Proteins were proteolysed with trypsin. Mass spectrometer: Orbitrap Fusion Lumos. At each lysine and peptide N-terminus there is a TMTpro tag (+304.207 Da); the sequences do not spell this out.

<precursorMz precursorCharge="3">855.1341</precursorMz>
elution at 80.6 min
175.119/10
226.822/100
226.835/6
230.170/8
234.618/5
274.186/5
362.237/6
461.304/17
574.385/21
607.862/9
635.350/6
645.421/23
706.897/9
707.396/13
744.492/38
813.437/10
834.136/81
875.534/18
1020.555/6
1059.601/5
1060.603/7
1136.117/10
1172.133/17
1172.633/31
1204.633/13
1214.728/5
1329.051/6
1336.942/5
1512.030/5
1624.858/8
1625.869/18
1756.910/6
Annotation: 175.119 [y1], 274.186 [y2], 635.350 [y5], 1214.728 [y7], 607.862 [y7^2+], 362.237 [b1], 461.304 [b2], 574.385 [b3], 645.421 [b4], 744.492 [b5], 875.534 [b6], 1624.858 [y11-64]
Plausible peptides:
* GVLAVMPDM(+15.99)DKFPYTVR, 98%
Calculated monoisotopic mass: 2562.3835 Da
Error: -1.2 ppm
Intensity explained: 32%
Cleavages seen: 10 of 16
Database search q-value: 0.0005
Observed mass: 2562.380 Da